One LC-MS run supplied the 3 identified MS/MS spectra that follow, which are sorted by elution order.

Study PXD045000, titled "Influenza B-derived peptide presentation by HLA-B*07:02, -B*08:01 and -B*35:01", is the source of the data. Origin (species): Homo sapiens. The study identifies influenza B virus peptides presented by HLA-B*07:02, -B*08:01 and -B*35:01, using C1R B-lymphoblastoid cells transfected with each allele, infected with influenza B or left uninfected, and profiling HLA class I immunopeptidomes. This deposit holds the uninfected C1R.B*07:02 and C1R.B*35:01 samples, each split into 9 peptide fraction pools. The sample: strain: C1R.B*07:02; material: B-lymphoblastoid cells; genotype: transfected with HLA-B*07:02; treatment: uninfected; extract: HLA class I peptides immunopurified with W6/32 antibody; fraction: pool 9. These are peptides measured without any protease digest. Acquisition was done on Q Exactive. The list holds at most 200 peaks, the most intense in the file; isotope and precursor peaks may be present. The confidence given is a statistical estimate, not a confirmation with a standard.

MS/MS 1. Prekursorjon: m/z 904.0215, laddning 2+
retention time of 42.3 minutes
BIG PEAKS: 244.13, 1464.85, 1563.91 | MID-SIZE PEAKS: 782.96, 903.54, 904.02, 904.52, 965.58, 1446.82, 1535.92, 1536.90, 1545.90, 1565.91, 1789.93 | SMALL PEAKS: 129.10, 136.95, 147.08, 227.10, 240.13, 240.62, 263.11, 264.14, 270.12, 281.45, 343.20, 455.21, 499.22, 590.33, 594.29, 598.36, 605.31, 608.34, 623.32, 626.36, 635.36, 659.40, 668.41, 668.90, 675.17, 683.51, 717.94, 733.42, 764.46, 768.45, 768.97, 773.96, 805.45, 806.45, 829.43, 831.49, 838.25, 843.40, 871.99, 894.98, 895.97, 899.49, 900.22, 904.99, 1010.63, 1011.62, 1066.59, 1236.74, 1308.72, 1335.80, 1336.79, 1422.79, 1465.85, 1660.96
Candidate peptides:
  EKKLLERLPEVEVPQ (firm, 99%)
Ion assignments: b13 (1563.91), y2 (244.13), b12 (1464.85), b13-H2O (1545.90), a13 (1535.92), prec++ (904.02), b12-H2O (1446.82), b14 (1660.96), y1 (147.08), y3 (343.20), b8 (1010.63), b11 (1335.80), b13-NH3++ (773.96), b2-H2O (240.13), b10 (1236.74), y9 (1066.59), y2-NH3 (227.10), b11-H2O++ (659.40), b11++ (668.41), y11 (1308.72), y4-NH3 (455.21), b12 iso1 (1465.85)

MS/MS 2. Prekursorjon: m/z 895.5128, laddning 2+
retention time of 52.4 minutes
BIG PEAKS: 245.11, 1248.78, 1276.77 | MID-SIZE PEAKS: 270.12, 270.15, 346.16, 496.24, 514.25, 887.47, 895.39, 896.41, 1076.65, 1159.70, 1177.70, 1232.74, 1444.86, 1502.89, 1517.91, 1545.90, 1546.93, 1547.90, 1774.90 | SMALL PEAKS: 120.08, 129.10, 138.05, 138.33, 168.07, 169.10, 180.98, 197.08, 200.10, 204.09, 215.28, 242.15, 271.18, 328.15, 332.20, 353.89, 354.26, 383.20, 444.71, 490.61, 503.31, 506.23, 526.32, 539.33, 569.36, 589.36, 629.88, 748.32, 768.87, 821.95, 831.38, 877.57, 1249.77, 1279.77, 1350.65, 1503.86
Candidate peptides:
  VAGALRPLVQATVPATPE (good, 90%)
Ion assignments: b13 (1276.77), a13 (1248.78), y2 (245.11), y5 (514.25), b12-H2O (1159.70), b16 (1545.90), a16 (1517.91), int(PAT) (270.15), y5-H2O (496.24), y3 (346.16), b11 (1076.65), b12 (1177.70), b15 (1444.86), int(PA) (169.10), b9 (877.57), b12++ (589.36), b10++ (503.31), b13-H2O++ (629.88), y3-H2O (328.15), int(GAL) (242.15), int(QA) (200.10), a13 iso1 (1249.77)

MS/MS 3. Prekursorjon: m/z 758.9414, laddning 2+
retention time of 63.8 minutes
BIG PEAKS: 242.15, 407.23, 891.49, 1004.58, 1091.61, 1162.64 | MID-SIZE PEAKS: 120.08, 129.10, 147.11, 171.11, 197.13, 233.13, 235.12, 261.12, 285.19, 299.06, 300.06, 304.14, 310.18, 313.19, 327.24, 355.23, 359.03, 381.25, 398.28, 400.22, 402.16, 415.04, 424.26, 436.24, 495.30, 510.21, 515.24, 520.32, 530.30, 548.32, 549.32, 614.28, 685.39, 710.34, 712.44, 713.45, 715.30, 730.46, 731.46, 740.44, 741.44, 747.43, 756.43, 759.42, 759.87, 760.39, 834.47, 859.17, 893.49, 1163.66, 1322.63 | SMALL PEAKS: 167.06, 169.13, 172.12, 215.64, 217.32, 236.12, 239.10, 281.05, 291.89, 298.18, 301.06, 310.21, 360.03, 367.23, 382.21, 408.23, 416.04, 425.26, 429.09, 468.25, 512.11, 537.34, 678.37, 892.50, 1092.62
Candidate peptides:
  LGALASLGSLNIPYK (firm, 99%)
Ion assignments: y3 (407.23), y10 (1091.61), y8 (891.49), b3 (242.15), y11 (1162.64), y9 (1004.58), int(GALA) (313.19), b2 (171.11), a4 (327.24), y7 (834.47), int(PY) (261.12), y4 (520.32), y1-H2O (129.10), b6-H2O (495.30), y2 (310.18), b4 (355.23), y6 (747.43), y1 (147.11), int(PY-CO) (233.13), y10 iso1 (1092.62), b2 iso1 (172.12), y8 iso1 (892.50), y3 iso1 (408.23)